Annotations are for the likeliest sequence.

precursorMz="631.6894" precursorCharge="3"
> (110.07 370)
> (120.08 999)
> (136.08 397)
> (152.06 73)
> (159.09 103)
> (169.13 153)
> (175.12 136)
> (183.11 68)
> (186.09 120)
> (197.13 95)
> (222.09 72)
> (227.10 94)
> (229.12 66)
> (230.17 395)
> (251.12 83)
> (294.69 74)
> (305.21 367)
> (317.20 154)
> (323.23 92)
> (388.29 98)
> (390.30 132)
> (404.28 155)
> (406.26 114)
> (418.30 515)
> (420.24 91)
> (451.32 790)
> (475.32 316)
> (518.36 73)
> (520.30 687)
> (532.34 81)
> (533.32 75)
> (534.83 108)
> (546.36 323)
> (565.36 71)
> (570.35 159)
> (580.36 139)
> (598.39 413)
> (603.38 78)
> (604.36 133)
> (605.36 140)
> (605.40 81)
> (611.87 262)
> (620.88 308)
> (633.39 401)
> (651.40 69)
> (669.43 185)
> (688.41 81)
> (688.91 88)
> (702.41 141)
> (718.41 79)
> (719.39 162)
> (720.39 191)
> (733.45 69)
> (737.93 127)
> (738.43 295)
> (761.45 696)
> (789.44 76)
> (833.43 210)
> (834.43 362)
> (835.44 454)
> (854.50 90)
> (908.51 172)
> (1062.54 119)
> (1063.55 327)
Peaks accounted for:
451.32	y1 +K[+304.2071]
598.39	y2 +F
669.43	y3 +A
854.50	y5 +GQ
406.26	b1 +[+304.2071]-T
520.30	b2 +N
633.39	b3 +L
761.45	b4 +Q
908.51	b5 +F
605.40	a3
733.45	a4
120.08	imm F
305.21	cleaved tag
Peptide candidates:
1. [+304.2071]-TNLQFMGQAFK[+304.2071]	0.99
Modifications: a TMTpro tag on the N-terminus and a TMTpro tag on K11
Formula: C74[13C]14H139N17[15N]4O22S
Calculated mass: 1892.0475 Da
Error: -0.6 ppm
Backbone bonds with an ion: 9 of 10
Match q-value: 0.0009
Source protein: Titin (TTN, Q8WZ42)
Location: 33729-33739
Species: Homo sapiens
Observed mass: 1892.046 Da

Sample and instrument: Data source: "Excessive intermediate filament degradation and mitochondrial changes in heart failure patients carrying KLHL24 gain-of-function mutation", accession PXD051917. The biological source of the sample is Homo sapiens. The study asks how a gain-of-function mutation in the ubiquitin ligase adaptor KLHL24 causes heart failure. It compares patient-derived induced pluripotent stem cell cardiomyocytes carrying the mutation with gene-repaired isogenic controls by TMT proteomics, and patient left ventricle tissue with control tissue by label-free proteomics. The protein sample was treated with trypsin for digestion. MS2 spectra: HCD, acquired on Orbitrap Exploris 480.